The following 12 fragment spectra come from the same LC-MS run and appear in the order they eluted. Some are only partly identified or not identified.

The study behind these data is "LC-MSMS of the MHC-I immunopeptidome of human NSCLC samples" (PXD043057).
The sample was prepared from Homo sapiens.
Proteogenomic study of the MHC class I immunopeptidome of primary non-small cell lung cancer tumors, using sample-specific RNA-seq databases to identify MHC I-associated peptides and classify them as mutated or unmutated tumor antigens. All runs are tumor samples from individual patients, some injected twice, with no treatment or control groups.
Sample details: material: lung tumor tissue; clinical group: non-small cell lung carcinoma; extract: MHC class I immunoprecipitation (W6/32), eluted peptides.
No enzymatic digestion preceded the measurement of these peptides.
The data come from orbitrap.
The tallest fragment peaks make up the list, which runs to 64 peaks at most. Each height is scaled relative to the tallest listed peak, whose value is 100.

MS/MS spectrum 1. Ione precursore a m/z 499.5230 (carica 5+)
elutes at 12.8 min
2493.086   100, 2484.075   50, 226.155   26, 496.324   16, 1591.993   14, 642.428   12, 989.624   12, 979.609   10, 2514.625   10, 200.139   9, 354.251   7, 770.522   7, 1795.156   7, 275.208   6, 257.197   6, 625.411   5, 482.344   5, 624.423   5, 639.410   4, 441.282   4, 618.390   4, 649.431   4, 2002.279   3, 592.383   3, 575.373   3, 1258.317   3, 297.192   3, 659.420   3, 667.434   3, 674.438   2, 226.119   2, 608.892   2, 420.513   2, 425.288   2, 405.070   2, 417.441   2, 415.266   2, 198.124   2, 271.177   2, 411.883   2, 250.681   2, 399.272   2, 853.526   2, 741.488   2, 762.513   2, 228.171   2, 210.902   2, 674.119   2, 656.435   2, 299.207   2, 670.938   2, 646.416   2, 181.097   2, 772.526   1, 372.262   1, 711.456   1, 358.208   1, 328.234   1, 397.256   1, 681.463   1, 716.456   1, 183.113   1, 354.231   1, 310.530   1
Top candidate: no confident match
Measured neutral mass: 2492.579 Da

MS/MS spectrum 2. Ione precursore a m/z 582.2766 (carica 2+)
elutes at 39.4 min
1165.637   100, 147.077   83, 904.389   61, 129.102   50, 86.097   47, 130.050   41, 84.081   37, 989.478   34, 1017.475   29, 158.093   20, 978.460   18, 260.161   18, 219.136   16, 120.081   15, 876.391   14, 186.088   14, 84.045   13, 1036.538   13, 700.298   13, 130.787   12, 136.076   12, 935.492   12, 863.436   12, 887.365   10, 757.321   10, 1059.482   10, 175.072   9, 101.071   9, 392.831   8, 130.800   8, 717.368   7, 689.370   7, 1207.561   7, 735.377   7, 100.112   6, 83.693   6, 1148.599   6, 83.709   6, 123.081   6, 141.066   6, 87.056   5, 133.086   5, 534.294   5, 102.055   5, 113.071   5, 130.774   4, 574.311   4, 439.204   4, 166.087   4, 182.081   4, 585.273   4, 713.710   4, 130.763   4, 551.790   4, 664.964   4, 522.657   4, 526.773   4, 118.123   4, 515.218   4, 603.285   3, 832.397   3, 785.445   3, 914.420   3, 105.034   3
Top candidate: unknown
Measured neutral mass: 1162.539 Da

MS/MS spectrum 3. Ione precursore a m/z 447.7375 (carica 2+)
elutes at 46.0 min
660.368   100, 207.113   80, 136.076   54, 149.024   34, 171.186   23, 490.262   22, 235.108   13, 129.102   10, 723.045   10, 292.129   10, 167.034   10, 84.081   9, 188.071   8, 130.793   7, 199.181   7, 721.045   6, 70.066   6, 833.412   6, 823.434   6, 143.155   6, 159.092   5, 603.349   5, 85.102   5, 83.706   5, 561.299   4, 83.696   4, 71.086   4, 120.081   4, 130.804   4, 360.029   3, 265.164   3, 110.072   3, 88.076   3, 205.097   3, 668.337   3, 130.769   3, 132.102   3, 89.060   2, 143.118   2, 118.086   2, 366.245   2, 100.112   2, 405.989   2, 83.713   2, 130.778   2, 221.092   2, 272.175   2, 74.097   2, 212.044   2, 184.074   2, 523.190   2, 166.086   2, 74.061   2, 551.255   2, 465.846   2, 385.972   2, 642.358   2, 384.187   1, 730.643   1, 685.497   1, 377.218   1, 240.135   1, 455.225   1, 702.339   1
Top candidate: AYGLSREV (95%)
Cleavages seen: 5 of 7 | Measured neutral mass: 893.460 Da
What each peak is: 118.086 y1, 490.262 y4, 603.349 y5, 660.368 y6, 823.434 y7, 235.108 b2, 292.129 b3, 642.358 y6-H2O, 207.113 a2, 221.092 int YG, 136.076 immonium Y

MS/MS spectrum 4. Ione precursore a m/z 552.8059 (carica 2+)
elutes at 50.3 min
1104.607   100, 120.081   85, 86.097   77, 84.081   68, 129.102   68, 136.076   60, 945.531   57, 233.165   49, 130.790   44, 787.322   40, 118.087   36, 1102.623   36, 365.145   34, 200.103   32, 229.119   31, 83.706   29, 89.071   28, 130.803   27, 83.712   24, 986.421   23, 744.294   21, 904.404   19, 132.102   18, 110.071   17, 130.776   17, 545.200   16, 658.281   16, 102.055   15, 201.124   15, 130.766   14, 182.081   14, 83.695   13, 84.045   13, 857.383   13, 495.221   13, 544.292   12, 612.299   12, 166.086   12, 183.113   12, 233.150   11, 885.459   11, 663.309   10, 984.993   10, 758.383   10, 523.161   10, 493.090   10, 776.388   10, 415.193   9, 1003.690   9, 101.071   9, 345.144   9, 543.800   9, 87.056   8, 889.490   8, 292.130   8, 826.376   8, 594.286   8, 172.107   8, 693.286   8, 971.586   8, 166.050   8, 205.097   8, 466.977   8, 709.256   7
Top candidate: KSLIEKNSW (65%)
Measured neutral mass: 1103.597 Da
What each peak is: 205.097 y1, 292.130 y2, 663.309 y5, 776.388 y6, 889.490 y7, 758.383 y6-H2O, 543.800 precursor-H2O 2+, 544.292 precursor-NH3 2+, 1104.607 precursor, 84.045 immonium E-H2O, 84.081 immonium K-NH3, 86.097 immonium L/I, 87.056 immonium N, 102.055 immonium E

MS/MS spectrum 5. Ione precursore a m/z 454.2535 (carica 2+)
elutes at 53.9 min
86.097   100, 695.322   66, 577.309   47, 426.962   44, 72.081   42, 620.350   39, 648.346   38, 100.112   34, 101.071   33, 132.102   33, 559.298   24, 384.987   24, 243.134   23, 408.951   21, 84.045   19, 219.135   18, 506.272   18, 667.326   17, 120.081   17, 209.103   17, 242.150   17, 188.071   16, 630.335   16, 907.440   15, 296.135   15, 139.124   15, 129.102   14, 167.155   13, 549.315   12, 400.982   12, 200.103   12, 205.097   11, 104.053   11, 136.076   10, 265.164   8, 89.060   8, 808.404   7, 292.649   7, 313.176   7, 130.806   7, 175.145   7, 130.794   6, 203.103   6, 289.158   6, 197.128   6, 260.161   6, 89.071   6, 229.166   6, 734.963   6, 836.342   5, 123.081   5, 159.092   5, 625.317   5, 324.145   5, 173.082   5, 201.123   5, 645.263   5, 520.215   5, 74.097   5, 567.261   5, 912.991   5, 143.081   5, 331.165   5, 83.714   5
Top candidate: AHSPLAAQL (95%)
Cleavages seen: 6 of 8 | Measured neutral mass: 906.492 Da
What each peak is: 132.102 y1, 260.161 y2, 209.103 b2, 296.135 b3, 506.272 b5, 577.309 b6, 289.158 b6 2+, 648.346 b7, 242.150 y2-H2O, 243.134 y2-NH3, 559.298 b6-H2O, 630.335 b7-H2O, 549.315 a6, 620.350 a7, 84.045 immonium Q-NH3, 86.097 immonium L/I, 101.071 immonium Q

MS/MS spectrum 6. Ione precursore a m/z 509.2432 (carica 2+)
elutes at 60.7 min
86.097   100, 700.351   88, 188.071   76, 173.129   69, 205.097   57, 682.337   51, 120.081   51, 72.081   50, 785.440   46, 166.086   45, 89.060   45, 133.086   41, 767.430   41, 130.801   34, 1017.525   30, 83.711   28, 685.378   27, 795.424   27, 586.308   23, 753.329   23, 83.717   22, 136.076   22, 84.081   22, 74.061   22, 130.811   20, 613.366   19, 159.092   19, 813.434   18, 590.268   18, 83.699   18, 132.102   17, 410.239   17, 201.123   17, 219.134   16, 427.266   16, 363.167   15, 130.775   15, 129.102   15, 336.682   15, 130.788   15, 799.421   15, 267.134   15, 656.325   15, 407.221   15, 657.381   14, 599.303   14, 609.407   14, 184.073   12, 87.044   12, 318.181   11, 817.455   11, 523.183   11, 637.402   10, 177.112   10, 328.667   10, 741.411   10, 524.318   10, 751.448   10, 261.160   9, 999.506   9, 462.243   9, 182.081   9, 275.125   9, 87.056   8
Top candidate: HHSIDYVF (65%)
Measured neutral mass: 1016.472 Da
What each peak is: 166.086 y1, 656.325 y5, 275.125 b2, 590.268 b5, 753.329 b6, 72.081 immonium V, 86.097 immonium L/I, 120.081 immonium F, 136.076 immonium Y

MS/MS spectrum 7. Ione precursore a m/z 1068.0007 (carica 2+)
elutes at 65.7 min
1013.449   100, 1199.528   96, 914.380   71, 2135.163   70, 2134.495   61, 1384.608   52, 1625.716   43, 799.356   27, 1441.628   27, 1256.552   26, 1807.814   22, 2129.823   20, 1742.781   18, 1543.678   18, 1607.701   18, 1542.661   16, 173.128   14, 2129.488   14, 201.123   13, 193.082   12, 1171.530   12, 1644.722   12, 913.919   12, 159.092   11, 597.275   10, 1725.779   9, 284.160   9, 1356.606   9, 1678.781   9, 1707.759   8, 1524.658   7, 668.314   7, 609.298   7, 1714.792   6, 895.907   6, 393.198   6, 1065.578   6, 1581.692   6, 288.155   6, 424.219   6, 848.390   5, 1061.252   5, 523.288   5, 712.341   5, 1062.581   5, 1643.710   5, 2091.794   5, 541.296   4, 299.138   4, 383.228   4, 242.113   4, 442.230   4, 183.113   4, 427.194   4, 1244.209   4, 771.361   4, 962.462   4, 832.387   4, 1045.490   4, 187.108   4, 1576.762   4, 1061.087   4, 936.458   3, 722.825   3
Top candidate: unknown
Measured neutral mass: 2133.987 Da

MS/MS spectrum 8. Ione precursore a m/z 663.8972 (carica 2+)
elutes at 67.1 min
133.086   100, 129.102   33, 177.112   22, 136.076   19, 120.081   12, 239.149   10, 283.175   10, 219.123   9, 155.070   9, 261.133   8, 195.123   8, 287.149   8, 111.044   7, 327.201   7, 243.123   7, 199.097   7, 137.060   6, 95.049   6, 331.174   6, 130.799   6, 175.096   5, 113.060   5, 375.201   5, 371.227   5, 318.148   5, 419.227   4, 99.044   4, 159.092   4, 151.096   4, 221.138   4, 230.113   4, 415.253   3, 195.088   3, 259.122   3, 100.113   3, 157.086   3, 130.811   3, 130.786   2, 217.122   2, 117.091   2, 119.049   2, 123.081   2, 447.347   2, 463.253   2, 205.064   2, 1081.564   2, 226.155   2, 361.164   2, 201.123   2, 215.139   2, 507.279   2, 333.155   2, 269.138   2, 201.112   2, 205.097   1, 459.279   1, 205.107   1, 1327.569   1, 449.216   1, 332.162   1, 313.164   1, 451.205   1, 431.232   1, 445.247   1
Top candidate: unknown
Measured neutral mass: 1325.780 Da

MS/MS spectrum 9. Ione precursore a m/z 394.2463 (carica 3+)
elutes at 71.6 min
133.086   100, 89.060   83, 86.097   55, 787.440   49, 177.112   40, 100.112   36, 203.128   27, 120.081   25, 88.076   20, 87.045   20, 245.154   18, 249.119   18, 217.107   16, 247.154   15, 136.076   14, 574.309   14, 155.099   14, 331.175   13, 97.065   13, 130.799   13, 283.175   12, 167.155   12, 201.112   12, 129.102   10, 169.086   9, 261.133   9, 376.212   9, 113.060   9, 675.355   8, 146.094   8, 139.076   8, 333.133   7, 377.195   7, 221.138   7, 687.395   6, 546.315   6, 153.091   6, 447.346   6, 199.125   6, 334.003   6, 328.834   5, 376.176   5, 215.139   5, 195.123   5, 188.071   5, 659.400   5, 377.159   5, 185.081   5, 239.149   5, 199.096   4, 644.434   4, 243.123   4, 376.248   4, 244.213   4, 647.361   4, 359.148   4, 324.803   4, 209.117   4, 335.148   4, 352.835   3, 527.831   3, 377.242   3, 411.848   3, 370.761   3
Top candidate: not identified
Measured neutral mass: 1179.717 Da

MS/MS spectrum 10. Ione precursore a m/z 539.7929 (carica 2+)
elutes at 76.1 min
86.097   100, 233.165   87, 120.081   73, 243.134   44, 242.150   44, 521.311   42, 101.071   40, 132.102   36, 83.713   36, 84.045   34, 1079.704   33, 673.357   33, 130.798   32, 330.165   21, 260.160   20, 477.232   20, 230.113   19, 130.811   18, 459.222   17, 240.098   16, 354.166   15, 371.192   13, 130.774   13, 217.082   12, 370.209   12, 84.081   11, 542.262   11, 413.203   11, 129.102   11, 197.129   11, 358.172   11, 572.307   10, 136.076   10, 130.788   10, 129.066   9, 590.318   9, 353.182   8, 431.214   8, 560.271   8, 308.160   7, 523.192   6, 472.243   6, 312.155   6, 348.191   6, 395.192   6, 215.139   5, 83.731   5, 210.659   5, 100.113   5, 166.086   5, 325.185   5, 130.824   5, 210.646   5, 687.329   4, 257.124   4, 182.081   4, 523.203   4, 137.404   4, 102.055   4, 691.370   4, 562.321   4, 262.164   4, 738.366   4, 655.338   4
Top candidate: FLSELTQQL (98%)
Cleavages seen: 6 of 8 | Measured neutral mass: 1077.571 Da
What each peak is: 132.102 y1, 260.160 y2, 348.191 b3, 477.232 b4, 590.318 b5, 691.370 b6, 242.150 y2-H2O, 243.134 y2-NH3, 370.209 y3-H2O, 371.192 y3-NH3, 472.243 y4-NH3, 459.222 b4-H2O, 572.307 b5-H2O, 673.357 b6-H2O, 233.165 a2, 562.321 a5, 197.129 int LT-H2O, 215.139 int LT, 217.082 int SE, 230.113 int TQ, 257.124 int QQ, 312.155 int LSE-H2O, 330.165 int LSE, 358.172 int TQQ, 431.214 int SELT, 84.045 immonium E-H2O, 86.097 immonium L/I, 101.071 immonium Q, 102.055 immonium E, 120.081 immonium F

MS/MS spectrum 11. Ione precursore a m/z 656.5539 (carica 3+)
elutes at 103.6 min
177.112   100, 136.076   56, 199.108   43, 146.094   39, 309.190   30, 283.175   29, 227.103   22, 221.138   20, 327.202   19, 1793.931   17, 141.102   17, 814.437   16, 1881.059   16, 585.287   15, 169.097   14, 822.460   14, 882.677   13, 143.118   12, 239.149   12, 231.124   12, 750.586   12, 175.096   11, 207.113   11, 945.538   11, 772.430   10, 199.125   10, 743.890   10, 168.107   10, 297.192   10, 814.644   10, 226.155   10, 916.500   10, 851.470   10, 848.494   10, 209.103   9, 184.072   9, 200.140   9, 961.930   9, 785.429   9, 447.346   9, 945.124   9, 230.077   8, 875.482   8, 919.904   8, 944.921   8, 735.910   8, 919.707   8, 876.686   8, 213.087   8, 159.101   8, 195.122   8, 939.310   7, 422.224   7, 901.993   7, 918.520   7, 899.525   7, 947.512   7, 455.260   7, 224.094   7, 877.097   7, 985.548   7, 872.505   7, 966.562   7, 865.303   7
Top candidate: no reliable match
Measured neutral mass: 1966.640 Da

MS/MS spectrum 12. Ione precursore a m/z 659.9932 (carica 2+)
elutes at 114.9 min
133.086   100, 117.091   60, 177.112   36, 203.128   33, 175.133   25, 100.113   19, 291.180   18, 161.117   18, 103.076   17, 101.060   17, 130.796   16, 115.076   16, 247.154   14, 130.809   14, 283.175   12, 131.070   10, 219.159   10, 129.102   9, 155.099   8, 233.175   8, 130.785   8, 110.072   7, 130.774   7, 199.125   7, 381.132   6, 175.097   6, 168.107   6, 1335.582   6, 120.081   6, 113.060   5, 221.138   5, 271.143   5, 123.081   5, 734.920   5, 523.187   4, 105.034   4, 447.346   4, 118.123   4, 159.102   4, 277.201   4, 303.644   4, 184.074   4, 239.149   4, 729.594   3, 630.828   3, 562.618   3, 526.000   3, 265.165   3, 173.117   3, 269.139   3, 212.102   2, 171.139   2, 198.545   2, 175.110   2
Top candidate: unassigned
Measured neutral mass: 1317.972 Da